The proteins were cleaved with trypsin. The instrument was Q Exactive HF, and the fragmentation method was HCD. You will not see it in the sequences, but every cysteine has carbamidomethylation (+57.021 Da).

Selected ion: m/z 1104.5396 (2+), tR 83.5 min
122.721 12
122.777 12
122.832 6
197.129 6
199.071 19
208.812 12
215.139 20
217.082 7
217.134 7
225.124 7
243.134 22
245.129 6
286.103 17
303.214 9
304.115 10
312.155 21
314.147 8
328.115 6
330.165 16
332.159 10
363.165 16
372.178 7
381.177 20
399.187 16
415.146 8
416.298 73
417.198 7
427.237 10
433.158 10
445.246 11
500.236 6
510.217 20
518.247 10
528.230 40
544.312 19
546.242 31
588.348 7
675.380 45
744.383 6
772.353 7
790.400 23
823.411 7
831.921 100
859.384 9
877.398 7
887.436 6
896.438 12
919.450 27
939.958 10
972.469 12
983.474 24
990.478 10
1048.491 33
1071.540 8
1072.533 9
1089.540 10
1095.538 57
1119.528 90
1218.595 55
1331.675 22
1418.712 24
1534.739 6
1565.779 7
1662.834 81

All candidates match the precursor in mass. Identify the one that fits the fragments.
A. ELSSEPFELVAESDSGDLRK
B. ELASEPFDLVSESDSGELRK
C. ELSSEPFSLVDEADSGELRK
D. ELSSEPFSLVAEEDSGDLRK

Option D. Matched b and y ions stand at 16 for A, 4 for B, 19 for C and 24 for D.

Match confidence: 99%
Peak assignments: 831.921 [y15(2+)]; 1119.528 [y10]; 1662.834 [y15]; 416.298 [y3]; 1095.538 [prec-H2O(2+)]; 1218.595 [y11]; 675.380 [y6]; 528.230 [b5-H2O]; 1048.491 [y9]; 546.242 [b5]; 919.450 [y8]; 1418.712 [y13]; 983.474 [y18(2+)]; 790.400 [y7]; 1331.675 [y12]; 243.134 [b2]; 312.155 [b3-H2O]; 215.139 [a2]; 544.312 [int(PFSLV)]; 199.071 [int(SE-H2O)]; 286.103 [int(SSE-H2O)]; 399.187 [b4-H2O]; 330.165 [b3]; 896.438 [y16(2+)]; 972.469 [b9-H2O]; 445.246 [int(PFSL)]; 518.247 [a5]; 304.115 [int(SSE)]; 1089.540 [b10]; 939.958 [y17(2+)]; 332.159 [int(PFS)]; 990.478 [b9]; 859.384 [b8-H2O]; 303.214 [y2]; 1071.540 [b10-H2O]; 772.353 [b7-H2O]; 588.348 [y5]; 217.134 [int(PF-CO)]; 1565.779 [y14]; 877.398 [b8]; 417.198 [b4]; 225.124 [b2-H2O]; 217.082 [int(SE)]; 823.411 [y15-NH3(2+)]; 245.129 [int(PF)]; 887.436 [y16-H2O(2+)]